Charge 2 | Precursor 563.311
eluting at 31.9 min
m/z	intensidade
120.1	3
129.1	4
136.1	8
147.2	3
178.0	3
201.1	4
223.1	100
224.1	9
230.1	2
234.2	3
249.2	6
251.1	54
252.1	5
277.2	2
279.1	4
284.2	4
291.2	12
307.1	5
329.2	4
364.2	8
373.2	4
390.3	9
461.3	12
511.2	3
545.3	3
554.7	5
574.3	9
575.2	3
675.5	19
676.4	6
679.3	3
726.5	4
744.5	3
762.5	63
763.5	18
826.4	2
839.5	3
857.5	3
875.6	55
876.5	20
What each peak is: y1-H2O (129.1); Y immonium (136.1); y1 (147.2); a2 (223.1); y2 (234.2); b2 (251.1); y3 (291.2); b3 (364.2); y4-NH3 (373.2); y4 (390.3); y5 (461.3); y6 (574.3); y6 iso1 (575.2); y7 (675.5); y7 iso1 (676.4); y8-H2O (744.5); y8 (762.5); y8 iso1 (763.5); y9-H2O (857.5); y9 (875.6); y9 iso1 (876.5)
Top hit: SYLSTLAVGSK - high
Formula: C50H84N12O17; Monoisotopic mass: 1124.6077 Da; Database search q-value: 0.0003; Organism: Ruminiclostridium cellulolyticum; Measured neutral mass: 1124.607 Da

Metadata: Recorded for this sample: organism: Ruminiclostridium cellulolyticum + Desulfovibrio vulgaris + Methanospirillum hungatei + Methanosaeta concilii; strain: H10 + Hildenborough + JF-1 + GP6; material: cells (quad-culture cell pellet); medium: modified VM medium with 10 g/L cellulose. Protein cleavage by trypsin. Fragmentation was carried out by HCD, with LTQ Orbitrap Elite as the instrument. The fragment scans are low resolution (about ±0.5 m/z).